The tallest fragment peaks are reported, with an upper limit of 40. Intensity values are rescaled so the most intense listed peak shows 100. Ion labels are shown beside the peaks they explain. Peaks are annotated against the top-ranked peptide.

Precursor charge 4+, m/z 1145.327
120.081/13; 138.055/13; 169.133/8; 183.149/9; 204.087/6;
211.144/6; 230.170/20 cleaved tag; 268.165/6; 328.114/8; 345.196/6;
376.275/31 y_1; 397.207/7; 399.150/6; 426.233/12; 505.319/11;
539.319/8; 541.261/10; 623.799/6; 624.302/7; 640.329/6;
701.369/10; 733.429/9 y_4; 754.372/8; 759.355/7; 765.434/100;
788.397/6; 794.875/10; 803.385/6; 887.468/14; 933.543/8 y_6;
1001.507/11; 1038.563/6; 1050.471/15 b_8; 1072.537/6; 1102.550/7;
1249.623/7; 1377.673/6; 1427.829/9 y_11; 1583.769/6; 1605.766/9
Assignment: [TMT6plex]-TADQSGTC[Carbamidomethyl]PVAEAAIC[Carbamidomethyl]GITSGQESVWASSPGIQVTVDEIK[TMT6plex]
Conf.: 60%

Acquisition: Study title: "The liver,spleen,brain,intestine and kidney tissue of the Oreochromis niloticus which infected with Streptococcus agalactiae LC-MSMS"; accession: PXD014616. Organism: Oreochromis niloticus niloticus. Experimental condition: fraction: 10. Digest: trypsin. Measured on Q Exactive (HCD).